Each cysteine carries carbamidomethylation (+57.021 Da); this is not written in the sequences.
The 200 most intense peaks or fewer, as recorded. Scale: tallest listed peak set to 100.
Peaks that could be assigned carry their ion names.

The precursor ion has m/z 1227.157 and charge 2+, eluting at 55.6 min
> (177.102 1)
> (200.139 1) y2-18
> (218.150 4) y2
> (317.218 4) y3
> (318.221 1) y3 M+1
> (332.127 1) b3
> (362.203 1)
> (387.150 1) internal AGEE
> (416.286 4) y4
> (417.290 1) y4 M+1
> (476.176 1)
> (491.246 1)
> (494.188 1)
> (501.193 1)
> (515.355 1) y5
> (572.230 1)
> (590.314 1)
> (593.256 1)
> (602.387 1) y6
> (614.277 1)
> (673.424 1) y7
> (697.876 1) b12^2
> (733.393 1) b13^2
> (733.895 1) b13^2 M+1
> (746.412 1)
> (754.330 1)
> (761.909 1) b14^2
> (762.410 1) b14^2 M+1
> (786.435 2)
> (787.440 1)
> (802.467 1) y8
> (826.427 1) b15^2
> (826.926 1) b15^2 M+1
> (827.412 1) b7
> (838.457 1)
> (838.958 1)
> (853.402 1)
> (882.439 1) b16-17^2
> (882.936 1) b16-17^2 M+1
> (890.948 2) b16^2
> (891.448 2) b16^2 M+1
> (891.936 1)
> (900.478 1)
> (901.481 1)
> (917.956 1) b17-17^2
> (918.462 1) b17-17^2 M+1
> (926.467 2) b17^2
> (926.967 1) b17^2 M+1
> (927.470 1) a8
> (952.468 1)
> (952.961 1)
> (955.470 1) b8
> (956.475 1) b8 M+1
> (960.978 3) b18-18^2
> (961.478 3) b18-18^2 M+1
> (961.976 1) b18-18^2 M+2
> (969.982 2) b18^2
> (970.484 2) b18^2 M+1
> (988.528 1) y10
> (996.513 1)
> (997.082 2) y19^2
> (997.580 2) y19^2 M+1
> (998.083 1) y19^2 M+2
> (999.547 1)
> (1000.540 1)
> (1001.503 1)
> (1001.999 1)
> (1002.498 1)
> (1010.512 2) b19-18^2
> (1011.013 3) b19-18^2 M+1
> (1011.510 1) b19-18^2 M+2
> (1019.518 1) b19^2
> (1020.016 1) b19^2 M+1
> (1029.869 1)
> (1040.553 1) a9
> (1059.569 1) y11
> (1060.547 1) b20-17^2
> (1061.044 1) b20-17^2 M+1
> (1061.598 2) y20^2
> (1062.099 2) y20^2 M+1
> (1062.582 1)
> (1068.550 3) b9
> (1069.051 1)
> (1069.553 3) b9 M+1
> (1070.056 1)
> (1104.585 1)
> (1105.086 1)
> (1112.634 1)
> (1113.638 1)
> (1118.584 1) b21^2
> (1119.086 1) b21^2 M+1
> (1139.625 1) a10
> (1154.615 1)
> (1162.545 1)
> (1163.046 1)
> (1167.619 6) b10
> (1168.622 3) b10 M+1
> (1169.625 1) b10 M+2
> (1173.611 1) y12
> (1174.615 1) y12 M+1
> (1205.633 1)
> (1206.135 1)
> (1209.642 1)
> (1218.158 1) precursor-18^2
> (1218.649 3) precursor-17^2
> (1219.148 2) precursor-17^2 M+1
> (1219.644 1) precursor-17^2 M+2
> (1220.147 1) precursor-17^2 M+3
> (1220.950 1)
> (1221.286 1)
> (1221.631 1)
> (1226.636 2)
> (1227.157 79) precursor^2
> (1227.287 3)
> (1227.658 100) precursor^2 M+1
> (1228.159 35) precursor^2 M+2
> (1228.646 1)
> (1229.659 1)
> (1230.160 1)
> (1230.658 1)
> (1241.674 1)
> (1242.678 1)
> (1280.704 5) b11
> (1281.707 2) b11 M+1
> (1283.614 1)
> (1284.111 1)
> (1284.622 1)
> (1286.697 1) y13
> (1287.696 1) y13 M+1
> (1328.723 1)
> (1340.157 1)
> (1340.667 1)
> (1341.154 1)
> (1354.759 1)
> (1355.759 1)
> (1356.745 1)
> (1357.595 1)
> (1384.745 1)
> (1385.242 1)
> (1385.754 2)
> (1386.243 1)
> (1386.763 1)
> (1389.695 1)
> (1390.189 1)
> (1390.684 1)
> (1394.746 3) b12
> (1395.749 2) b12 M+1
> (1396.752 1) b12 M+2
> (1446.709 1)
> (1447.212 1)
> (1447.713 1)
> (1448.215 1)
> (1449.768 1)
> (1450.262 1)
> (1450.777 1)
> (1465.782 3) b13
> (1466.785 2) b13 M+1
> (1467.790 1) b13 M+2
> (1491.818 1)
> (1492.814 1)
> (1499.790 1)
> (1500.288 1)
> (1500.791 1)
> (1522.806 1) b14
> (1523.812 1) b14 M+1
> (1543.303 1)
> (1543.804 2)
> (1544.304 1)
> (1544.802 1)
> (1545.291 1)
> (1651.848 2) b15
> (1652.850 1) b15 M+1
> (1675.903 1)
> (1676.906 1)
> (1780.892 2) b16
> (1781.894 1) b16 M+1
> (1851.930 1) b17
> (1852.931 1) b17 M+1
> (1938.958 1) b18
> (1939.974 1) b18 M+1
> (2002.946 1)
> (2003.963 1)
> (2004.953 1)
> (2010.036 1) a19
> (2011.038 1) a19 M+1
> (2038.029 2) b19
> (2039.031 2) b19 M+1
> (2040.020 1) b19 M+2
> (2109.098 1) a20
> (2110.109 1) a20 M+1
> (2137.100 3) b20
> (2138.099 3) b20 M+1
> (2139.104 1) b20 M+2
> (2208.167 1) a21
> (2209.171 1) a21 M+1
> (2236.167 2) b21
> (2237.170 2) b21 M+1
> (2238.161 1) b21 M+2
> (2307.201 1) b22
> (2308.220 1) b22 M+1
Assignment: AMEEPLRQIVLNAGEEASVVVAK
Reliability: near certain
Alternative assignments: none
Modifications: none
Molecular formula: C106H181N29O35S
Monoisotopic mass: 2452.2996 Da
Explained intensity: 84%
Cleavages seen: 18 of 22
Source protein: Chaperonin GroEL (groEL, Q0KDR7)
Position in protein: 446-468
Measured neutral mass: 2452.299 Da

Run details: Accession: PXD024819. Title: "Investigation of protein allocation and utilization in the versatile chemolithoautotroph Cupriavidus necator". Species of origin: Cupriavidus necator H16. The sample: strain: H16 (DSM 428); genome: GCA_000009285.2; material: whole cells; setting: chemostat steady state; medium: minimal medium, ammonium limitation (fructose carbon source); dilution rate: 0.20 per hour. The digestion used trypsin. Peptides were fragmented with HCD and the spectra were recorded on Q Exactive HF.